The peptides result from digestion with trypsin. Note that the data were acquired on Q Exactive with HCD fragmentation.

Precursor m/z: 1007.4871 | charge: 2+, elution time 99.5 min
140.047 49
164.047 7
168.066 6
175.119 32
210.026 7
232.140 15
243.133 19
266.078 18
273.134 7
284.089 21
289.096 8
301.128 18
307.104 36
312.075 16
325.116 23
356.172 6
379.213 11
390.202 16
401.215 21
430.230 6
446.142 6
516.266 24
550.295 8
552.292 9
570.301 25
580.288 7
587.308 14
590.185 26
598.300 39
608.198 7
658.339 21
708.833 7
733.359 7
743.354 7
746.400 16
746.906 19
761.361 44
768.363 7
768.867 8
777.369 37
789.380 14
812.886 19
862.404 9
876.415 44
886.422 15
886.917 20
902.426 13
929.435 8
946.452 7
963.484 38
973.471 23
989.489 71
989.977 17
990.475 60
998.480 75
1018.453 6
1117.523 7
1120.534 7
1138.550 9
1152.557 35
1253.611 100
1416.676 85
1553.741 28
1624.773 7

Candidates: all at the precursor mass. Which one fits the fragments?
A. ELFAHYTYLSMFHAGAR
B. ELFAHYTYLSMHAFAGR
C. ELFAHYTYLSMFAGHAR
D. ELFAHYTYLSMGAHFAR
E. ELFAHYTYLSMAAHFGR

E, peptide ELFAHYTYLSMAAHFGR. b and y ions with a match: 20 for A, 21 for B, 20 for C, 20 for D and 24 for E.

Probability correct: 0.99
Peaks accounted for:
y1 175.119
y2 232.140
b2 243.133
internal-HY-CO 273.134
internal-HY 301.128
internal-FAH 356.172
y3 379.213
b3 390.202
y4 516.266
a5 570.301
b5-H2O 580.288
y5 587.308
b5 598.300
y6 658.339
y12++ 708.833
b6-H2O 743.354
b6 761.361
y13-H2O++ 768.363
y13-NH3++ 768.867
y13++ 777.369
y7 789.380
y14++ 812.886
b7 862.404
y8 876.415
y15++ 886.422
y15++ M+1 886.917
y9 989.489
prec-H2O++ 998.480
b9-H2O 1120.534
b9 1138.550
y10 1152.557
y11 1253.611
y12 1416.676
y13 1553.741
y14 1624.773